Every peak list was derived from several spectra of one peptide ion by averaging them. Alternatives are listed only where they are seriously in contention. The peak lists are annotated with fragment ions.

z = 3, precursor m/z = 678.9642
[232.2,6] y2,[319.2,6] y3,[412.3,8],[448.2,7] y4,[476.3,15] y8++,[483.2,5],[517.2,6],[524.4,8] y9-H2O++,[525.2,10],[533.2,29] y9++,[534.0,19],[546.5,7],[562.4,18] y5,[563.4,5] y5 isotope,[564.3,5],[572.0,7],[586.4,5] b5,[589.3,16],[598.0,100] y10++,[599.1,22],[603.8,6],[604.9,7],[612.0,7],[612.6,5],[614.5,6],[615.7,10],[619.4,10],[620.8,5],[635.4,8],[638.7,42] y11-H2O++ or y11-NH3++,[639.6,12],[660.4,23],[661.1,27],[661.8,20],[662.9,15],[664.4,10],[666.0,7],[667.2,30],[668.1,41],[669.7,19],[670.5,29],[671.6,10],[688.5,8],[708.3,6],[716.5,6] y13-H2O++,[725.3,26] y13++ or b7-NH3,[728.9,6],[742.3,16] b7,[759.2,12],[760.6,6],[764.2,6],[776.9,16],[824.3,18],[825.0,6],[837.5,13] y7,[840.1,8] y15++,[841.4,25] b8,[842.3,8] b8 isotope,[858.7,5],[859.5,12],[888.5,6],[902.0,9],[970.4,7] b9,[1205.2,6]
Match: IENNDGVVENNQM[Oxidation]NESGR, 0.99
PTMs: oxidation on M13
Matched intensity: 39%
Backbone bonds with an ion: 11 of 17

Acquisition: Biological source: Plasmodium falciparum. MS/MS fragmentation: CID. Fragment masses are of low resolution, good to about 0.5 m/z.